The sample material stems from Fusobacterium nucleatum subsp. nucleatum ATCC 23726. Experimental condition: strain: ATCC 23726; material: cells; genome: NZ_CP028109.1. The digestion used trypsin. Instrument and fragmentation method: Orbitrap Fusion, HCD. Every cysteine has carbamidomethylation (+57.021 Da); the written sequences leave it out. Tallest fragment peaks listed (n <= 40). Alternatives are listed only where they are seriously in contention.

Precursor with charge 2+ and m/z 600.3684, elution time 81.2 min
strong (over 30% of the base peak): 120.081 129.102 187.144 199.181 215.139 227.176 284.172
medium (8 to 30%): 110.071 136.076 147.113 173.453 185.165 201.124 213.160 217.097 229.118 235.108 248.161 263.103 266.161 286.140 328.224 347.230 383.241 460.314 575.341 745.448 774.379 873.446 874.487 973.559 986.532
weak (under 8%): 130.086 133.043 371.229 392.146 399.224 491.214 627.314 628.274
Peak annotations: y1-H2O (129.10), y1-NH3 (130.09), y1 (147.11), a2 (199.18), b2 (227.18), y2 (248.16), int(VEG) (286.14), y3 (347.23), int(IVEG) (399.22), y4 (460.31), y5 (575.34), y7 (745.45), y8 (874.49), y9 (973.56)
Top candidate: IIVEGIN(deam)IVTK
Estimated confidence: 0.99
Other contenders: none
Mods: deamidation on N7
Formula: C55H98N12O17
Matched intensity: 38%
Bonds covered: 8 of 10
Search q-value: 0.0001
Source protein: Large ribosomal subunit protein uL24 (rplX, Q8RIG6)
Position in protein: 45-55